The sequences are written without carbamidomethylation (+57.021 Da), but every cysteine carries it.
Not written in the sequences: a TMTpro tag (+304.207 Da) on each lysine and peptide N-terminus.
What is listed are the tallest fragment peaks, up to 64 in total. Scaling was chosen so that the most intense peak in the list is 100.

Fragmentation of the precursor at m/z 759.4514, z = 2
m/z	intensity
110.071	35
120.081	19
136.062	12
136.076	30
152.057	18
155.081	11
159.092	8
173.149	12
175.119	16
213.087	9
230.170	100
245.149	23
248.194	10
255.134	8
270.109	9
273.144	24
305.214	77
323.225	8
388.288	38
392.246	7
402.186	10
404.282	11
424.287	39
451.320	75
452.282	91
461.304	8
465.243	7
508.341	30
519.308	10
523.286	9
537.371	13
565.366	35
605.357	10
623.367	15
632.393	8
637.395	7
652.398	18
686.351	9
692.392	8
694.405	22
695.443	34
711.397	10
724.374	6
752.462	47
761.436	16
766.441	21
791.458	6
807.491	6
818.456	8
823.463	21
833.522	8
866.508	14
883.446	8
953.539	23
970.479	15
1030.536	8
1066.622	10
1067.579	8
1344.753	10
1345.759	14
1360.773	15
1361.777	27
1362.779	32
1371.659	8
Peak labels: 451.32 y1 +K | 695.44 y3 +PF | 752.46 y4 +G | 866.51 y5 +N | 953.54 y6 +S | 1066.62 y7 +I | 452.28 b1 +F | 565.37 b2 +I | 652.40 b3 +S | 766.44 b4 +N | 823.46 b5 +G | 1067.58 b7 +PF | 424.29 a1 | 537.37 a2 | 120.08 Imm-F | 305.21 whole tag
Peptide call: FISNGPFK
Match confidence: confident
Formula: C60[13C]14H114N12[15N]4O17
Precursor mass error: -1.1 ppm
Matched intensity: 42%
From protein: Cadherin-11 (CDH11, P55287)
Protein positions: 358-365
Species: Homo sapiens
Measured neutral mass: 1516.888 Da
Residues the ladder does not order: P6-F7

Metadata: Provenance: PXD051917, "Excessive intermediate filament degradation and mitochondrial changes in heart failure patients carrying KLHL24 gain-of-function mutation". Origin (species): Homo sapiens. Peptides were generated by digestion with trypsin. For these measurements the instrument was Orbitrap Exploris 480 and fragmentation was done by HCD.